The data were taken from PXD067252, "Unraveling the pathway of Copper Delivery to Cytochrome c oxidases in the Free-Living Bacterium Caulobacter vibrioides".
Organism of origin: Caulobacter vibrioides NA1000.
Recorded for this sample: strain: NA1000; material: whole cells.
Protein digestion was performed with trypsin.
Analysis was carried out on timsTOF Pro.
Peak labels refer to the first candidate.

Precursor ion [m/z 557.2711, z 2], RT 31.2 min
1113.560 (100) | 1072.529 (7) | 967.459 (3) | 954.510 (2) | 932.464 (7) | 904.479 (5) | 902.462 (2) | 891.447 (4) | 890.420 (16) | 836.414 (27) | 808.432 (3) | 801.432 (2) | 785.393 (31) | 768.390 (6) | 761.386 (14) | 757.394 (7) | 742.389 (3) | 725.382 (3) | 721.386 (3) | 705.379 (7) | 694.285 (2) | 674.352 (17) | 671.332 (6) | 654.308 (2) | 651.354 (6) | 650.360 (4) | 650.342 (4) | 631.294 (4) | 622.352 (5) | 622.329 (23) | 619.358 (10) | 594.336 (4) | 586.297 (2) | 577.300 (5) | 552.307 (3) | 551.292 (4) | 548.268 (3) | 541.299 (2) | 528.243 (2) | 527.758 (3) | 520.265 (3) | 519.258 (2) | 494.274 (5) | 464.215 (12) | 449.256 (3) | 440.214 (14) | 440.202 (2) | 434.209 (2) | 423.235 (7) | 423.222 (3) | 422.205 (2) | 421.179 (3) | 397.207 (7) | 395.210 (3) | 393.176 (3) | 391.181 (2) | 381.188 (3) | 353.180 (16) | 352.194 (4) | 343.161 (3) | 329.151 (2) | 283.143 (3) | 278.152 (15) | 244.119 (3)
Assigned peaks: 329.151 y_2+ | 352.194 b_3+ | 423.235 b_4+ | 494.274 b_5+ | 551.292 b_6+ | 622.329 b_7+ | 785.393 b_8+ | 932.464 b_9+ | 594.336 a_7+ | 757.394 a_8+ | 548.268 precursor-H2O++
Possible identities: {"LTHAAGAYFY": "firm"}
Modifications: none
Elemental formula: C54H72N12O14
Monoisotopic mass: 1112.5291 Da
Bond coverage: 7 of 9
Residues the ladder does not order: L1-H3